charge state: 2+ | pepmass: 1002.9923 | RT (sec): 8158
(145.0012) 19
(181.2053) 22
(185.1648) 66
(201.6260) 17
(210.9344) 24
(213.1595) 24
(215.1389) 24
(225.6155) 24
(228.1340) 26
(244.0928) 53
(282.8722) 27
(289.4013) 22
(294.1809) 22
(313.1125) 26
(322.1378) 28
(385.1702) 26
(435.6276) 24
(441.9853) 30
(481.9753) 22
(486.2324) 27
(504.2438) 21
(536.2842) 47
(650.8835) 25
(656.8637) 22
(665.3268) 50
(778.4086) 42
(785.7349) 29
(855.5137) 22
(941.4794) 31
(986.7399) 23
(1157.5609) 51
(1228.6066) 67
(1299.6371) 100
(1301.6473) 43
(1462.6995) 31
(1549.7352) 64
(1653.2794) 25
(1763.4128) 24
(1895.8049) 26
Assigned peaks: 294.1809 = y2; 536.2842 = y4; 665.3268 = y5; 778.4086 = y6; 941.4794 = y7; 1157.5609 = y9; 1228.6066 = y10; 1299.6371 = y11; 1462.6995 = y12; 1549.7352 = y13; 213.1595 = b2; 185.1648 = a2; 228.1340 = int(LN); 244.0928 = int(NE); 322.1378 = int(SYA)
ID: VLNESYAACLYLENQFK
Certainty: confident
Alternative assignments: none
Theoretical neutral mass: 2003.9663 Da
Share of listed intensity explained: 54%
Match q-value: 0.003

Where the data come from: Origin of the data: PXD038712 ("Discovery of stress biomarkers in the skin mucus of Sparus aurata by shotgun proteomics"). Sample organism: Sparus aurata. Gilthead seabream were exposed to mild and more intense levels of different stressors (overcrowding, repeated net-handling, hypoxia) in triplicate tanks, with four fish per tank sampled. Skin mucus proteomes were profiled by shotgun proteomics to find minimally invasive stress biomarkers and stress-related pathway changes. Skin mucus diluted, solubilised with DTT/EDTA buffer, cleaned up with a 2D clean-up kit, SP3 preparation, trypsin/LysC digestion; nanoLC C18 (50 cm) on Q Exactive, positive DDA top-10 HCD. Recorded for this sample: material: skin mucus; treatment: hypoxia. Enzymatic digestion was performed using trypsin. Instrument for these spectra: Q Exactive.